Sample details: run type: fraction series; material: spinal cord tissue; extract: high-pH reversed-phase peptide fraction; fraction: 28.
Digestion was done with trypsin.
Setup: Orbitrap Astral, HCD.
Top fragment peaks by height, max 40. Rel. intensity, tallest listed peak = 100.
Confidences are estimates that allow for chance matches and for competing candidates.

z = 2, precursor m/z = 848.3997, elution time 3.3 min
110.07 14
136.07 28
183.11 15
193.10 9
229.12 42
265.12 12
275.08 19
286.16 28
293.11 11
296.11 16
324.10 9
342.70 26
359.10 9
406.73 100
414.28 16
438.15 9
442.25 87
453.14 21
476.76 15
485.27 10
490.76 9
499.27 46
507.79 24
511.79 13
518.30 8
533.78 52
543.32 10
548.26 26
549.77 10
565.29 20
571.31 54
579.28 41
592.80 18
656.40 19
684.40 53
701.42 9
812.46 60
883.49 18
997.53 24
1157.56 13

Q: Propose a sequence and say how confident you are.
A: [TMTpro]-HELQANC[Carbamidomethyl]YEEV
How sure: 99%

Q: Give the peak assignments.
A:
- 110.07: imm. H
- 136.07: imm. Y
- 229.12: y2-H2O+
- 265.12: int. YE-CO
- 275.08: int. NC[Carbamidomethyl]
- 293.11: int. YE
- 296.11: int. C[Carbamidomethyl]Y-CO
- 324.10: int. C[Carbamidomethyl]Y
- 414.28: a1+
- 442.25: b5++
- 453.14: int. C[Carbamidomethyl]YE
- 490.76: b6-NH3++
- 499.27: b6++
- 543.32: a2+
- 571.31: b2+
- 579.28: b7++
- 656.40: a3+
- 684.40: b3+
- 812.46: b4+
- 883.49: b5+
- 997.53: b6+
- 1157.56: b7+

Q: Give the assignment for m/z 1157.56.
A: m/z 1157.56 is due to b7+, that is, the first 7 residues (HELQANC), charge 1+.

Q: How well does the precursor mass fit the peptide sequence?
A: A theoretical m/z of 848.4020 puts the error at -2.7 ppm.